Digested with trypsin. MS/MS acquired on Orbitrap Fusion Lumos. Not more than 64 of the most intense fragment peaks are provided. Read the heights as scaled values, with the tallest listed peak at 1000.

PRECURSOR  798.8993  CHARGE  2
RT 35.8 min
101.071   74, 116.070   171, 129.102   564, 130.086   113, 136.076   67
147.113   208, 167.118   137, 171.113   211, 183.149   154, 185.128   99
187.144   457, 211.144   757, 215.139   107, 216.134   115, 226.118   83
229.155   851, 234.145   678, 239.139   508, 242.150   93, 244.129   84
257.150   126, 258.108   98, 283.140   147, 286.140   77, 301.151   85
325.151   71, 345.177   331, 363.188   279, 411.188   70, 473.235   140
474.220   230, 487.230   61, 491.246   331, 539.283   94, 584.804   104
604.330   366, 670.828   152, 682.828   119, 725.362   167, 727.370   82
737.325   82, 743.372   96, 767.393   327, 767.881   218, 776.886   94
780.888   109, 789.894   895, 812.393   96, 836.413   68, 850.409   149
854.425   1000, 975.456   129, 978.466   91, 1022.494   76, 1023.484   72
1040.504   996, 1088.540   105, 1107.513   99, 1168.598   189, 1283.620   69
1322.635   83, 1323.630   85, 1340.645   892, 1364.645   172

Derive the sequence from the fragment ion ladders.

The precursor, m/z 798.8993 with charge state 2+, has neutral mass 1595.784 Da.

y series, C-terminal end first, starting from the mass of water plus a proton (19.018):
y1 147.113: +128.095 = K
y2 234.145: +87.032 = S
y3 363.188: +129.043 = E
y4 491.246: +128.058 = Q
y5 604.330: +113.084 = L/I
y6 767.393: +163.063 = Y
y7 854.425: +87.032 = S
y8 1040.504: +186.079 = W
y9 1168.598: +128.094 = K
y10 1283.620: +115.022 = D
y11 1340.645: +57.025 = G
From the last y ion up to MH+: 256.15 = a gap that fits K + Q (order open)

b series, reading in from the N-terminus, initial value a proton (1.007):
b2 257.150: +256.143 = a gap that fits K + Q (order open)
b ion 743.372: +486.222 = a gap (residues unknown)

Together the steps give {256.143}GDKWSYLQESK, with each open stretch written as its mass. Leu and Ile weigh the same, so both are written L.

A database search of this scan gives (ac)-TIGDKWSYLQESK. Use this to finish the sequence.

(ac)-TI accounts for the 256.143 gap (calc. 256.142).
Its calculated mass is 1595.783 Da, and the precursor gives 1595.784.

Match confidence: strong
Annotated peaks: 101.071 immonium Q; 116.070 a1; 129.102 y1-H2O; 130.086 y1-NH3; 136.076 immonium Y; 147.113 y1; 171.113 int. IG; 216.134 y2-H2O; 229.155 a2; 234.145 y2; 239.139 b2-H2O; 242.150 int. LQ; 244.129 int. DK; 257.150 b2; 258.108 int. QE; 286.140 int. IGD; 301.151 int. GDK; 345.177 y3-H2O; 363.188 y3; 411.188 b4-H2O; 473.235 y4-H2O; 474.220 y4-NH3; 487.230 int. GDKW; 491.246 y4; 539.283 b5-H2O; 584.804 y9(2+); 604.330 y5; 670.828 y11(2+); 725.362 b6-H2O; 727.370 y12(2+); 743.372 b6; 767.393 y6; 789.894 parent-H2O(2+); 812.393 b7-H2O; 836.413 y7-H2O; 854.425 y7; 975.456 b8-H2O; 1022.494 y8-H2O; 1023.484 y8-NH3; 1040.504 y8; 1088.540 b9-H2O; 1168.598 y9; 1283.620 y10; 1322.635 y11-H2O; 1323.630 y11-NH3; 1340.645 y11